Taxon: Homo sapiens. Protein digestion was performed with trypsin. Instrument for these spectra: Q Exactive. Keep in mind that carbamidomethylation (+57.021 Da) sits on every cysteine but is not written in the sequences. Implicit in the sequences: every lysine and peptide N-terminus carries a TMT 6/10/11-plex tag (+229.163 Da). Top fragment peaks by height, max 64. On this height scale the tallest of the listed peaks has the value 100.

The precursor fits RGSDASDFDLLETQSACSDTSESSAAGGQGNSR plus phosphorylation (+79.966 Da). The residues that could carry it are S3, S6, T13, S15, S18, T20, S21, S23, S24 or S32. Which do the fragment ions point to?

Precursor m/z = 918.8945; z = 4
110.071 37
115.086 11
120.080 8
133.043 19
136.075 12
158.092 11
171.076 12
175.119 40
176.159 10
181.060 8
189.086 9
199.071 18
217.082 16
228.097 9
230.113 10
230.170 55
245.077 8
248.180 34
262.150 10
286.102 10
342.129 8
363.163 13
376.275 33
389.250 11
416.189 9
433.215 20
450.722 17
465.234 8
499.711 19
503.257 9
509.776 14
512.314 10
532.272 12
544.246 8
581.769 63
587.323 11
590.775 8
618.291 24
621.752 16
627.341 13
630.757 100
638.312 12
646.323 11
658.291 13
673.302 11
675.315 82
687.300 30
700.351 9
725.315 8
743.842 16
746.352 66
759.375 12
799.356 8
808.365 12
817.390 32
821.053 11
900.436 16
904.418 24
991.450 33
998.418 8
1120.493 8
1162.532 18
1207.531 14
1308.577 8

Agreement with b4(2+) at 363.163 and b4 at 725.315 is found for S3 but not for S6. A fit to b7(2+) at 499.711, b9(2+) at 630.757 and b10(2+) at 687.300 is obtained with S3 and not with T13. The fragment evidence, b7(2+) at 499.711, b9(2+) at 630.757 and b10(2+) at 687.300, agrees with S3 but not with S15. Result: site S3, RGS[Phospho]DASDFDLLETQSACSDTSESSAAGGQGNSR.

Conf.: almost certain
Explained peaks:
mz,ion
630.76,b9(2+)
675.32,y7
746.35,y8
581.77,b9-H3PO4(2+)
230.17,whole tag
175.12,y1
991.45,y11
817.39,y9
687.30,b10(2+)
904.42,y10
618.29,y6
433.22,y4
499.71,b7(2+)
133.04,immonium C(cam)
1162.53,b9-H3PO4
199.07,int DT-H2O
450.72,b7-H3PO4(2+)
621.75,b9-H2O(2+)
743.84,b11(2+)
900.44,b7-H3PO4
217.08,int DT
1207.53,y13
363.16,b4(2+)
658.29,y7-NH3
627.34,b4-H3PO4
759.38,b12-H3PO4(2+)
808.37,b12(2+)
638.31,b10-H3PO4(2+)
171.08,int TS-H2O
158.09,y1-NH3
230.11,int TQ
512.31,b3-H3PO4
262.15,y2
416.19,y4-NH3
189.09,int TS
725.32,b4
998.42,b7
1120.49,y12
120.08,immonium F
1308.58,y14
544.25,y5-NH3
799.36,b12-H2O(2+)